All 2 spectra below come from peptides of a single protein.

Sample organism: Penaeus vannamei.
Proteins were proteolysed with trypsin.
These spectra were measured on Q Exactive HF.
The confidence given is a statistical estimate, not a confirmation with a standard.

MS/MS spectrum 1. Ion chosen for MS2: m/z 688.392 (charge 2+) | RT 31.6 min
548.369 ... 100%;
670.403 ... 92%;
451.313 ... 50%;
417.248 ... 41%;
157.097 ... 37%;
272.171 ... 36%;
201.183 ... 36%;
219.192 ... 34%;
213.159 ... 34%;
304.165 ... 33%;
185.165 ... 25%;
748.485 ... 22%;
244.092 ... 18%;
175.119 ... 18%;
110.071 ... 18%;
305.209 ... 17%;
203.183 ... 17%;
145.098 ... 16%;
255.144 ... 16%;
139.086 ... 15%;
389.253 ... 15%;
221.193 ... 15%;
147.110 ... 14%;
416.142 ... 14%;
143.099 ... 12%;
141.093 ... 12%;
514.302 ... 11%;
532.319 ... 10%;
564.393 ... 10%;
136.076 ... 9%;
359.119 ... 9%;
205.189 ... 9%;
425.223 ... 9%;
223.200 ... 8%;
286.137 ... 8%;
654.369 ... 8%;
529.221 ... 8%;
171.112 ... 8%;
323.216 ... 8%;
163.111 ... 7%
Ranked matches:
#1 IGDQDVSLPK[+304.2054] [0.99]
Identified fragments:
171.112: b2
286.137: b3
305.209: whole tag
359.119: internal DQD
416.142: internal GDQD
451.313: y1
529.221: b5
548.369: y2
748.485: y4

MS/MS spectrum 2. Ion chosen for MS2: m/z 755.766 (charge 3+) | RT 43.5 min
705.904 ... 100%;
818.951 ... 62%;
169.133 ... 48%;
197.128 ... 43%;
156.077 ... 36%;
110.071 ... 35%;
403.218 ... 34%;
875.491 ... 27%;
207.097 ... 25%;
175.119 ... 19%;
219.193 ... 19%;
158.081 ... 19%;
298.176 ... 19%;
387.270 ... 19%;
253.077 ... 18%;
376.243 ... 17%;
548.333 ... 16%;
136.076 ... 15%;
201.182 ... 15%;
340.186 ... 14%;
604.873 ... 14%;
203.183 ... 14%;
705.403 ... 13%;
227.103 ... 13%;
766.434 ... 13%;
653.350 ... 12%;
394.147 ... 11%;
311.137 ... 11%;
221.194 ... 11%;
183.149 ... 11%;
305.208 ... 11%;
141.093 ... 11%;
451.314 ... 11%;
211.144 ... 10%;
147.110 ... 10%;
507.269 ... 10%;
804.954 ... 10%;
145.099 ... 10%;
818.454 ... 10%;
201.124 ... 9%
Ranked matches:
#1 [+304.2054]-SDK[+304.2054]GVISDPELLPVTS [0.99]
Identified fragments:
207.097: y2
298.176: internal PVT
340.186: internal PEL
403.218: y4
507.269: b2
548.333: b5 2+
604.873: b6 2+
705.904: b8 2+
818.951: b10 2+
875.491: b11 2+

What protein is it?
Neurexin-4 (C7M84_022468, A0A423U6L7).

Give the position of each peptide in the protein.
SDKGVISDPELLPVTS (578-593), IGDQDVSLPK (989-998).

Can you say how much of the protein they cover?
A total of 26 of 1320 residues (2%).